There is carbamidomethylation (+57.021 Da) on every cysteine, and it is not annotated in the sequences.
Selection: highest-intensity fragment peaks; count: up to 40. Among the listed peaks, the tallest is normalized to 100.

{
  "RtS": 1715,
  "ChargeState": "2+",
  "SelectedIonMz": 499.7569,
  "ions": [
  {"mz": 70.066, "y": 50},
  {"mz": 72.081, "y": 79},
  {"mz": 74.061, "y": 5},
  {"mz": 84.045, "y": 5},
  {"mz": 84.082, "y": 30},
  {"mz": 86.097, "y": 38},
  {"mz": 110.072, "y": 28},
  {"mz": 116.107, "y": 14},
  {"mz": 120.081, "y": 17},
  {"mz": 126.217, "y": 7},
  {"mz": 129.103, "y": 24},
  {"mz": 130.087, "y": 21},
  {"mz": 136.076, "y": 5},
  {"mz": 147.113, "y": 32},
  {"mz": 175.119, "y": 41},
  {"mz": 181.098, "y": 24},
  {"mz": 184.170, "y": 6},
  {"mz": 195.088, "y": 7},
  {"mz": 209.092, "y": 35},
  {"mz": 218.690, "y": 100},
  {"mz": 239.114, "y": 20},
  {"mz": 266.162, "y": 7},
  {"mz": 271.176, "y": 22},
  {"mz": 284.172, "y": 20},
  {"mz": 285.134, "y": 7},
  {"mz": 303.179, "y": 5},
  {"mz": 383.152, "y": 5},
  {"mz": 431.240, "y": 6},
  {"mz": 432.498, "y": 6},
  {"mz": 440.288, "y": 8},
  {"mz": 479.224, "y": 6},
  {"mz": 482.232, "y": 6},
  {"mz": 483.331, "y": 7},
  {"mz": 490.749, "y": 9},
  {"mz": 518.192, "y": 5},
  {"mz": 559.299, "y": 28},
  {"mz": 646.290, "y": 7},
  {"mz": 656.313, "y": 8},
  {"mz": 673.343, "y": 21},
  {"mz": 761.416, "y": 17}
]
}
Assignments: imm. V 72.081, imm. P 70.066, b2-H2O 209.092, y1 147.113, imm. K-NH3 84.082, imm. H 110.072, y5 559.299, y1-H2O 129.103, y6 673.343, y1-NH3 130.087, y2 284.172, imm. F 120.081, precursor-H2O++ 490.749, y6-NH3 656.313, y2-H2O 266.162, internal FH 285.134, b5-H2O 479.224, y3 431.240, imm. E-H2O 84.045
Likeliest peptide: EPVNGAFHK 99%
PTMs: none; Elemental formula: C45H67N13O13; Theoretical neutral mass: 997.4981 Da; Error: +1.1 ppm; Cleavages seen: 5 of 8; Protein match: Acyl-coenzyme A oxidase 1 (Acox1, Q7KML2); Stretches of unproven order: E1-V3, G5-A6

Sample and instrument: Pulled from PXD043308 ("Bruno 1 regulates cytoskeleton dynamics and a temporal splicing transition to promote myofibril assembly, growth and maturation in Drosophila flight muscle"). The sample material stems from Drosophila melanogaster. Sample details: material: flight muscle. Digestion of the proteins employed trypsin. How were the spectra acquired? On Q Exactive HF, using HCD.